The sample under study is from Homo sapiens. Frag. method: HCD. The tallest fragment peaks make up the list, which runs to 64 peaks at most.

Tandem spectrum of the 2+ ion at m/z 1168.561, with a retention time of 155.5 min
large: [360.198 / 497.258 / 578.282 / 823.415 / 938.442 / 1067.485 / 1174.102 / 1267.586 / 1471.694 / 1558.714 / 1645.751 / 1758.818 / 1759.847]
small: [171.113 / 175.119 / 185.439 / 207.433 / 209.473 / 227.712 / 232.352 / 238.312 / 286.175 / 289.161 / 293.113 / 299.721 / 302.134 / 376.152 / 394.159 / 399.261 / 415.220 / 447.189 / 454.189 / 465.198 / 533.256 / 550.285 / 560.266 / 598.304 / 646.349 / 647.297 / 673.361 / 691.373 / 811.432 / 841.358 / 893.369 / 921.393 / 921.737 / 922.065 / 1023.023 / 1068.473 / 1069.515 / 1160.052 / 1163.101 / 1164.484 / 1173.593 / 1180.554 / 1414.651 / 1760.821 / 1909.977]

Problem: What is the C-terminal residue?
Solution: R (arginine).

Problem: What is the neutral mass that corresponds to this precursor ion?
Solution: Neutral mass = 2 × (m/z − 1.00728) = 2335.107 Da.

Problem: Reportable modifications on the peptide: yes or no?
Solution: No, none to report.

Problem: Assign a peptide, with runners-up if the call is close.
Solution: YETALLSSGFSLEDPQTHANR - very strong, 99%

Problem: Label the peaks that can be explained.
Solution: 175.119 y1, 289.161 y2, 360.198 y3, 497.258 y4, 598.304 y5, 823.415 y7, 938.442 y8, 1067.485 y9, 1180.554 y10, 1267.586 y11, 1414.651 y12, 1471.694 y13, 1558.714 y14, 1645.751 y15, 1758.818 y16, 293.113 b2, 394.159 b3, 465.198 b4, 578.282 b5, 691.373 b6, 1069.515 b10, 376.152 b3-H2O, 447.189 b4-H2O, 560.266 b5-H2O, 673.361 b6-H2O, 550.285 a5, 1160.052 precursor-NH3++, 286.175 int(TAL), 302.134 int(ETA), 399.261 int(TALL), 415.220 int(ETAL)